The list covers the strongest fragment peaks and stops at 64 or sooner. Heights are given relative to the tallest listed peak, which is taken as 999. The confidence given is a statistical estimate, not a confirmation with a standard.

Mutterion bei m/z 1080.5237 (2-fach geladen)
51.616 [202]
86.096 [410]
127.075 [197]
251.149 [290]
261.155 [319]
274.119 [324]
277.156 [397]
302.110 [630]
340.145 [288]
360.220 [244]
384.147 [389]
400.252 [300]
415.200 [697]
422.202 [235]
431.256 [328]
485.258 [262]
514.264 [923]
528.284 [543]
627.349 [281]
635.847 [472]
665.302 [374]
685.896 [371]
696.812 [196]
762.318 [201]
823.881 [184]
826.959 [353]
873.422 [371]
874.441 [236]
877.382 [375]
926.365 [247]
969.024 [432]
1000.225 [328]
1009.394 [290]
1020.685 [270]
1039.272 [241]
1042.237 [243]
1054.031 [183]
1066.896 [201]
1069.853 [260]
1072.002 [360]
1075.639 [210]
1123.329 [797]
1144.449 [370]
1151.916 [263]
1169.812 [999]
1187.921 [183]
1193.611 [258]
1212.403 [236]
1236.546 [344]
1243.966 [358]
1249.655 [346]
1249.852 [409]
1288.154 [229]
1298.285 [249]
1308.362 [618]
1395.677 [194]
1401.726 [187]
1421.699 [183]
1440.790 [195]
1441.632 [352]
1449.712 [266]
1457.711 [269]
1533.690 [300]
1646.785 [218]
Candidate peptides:
- DWLVIPDAAAAYIYEAVNK and a potassium ion in place of a proton (+37.956 Da), position not fixed by the fragments - 0.40
Ion assignments: 514.26 b_4; 415.20 b_3; 302.11 b_2; 86.10 L/I immonium; 877.38 b_7; 873.42 y_16++; 1072.00 p-NH3++; 431.26 y_4; 274.12 a_2; 261.16 y_2; 1533.69 y_14; 627.35 b_5; 360.22 y_3; 1646.79 y_15; 823.88 y_15++

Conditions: Digestion enzyme: trypsin. The spectra were recorded with CID fragmentation.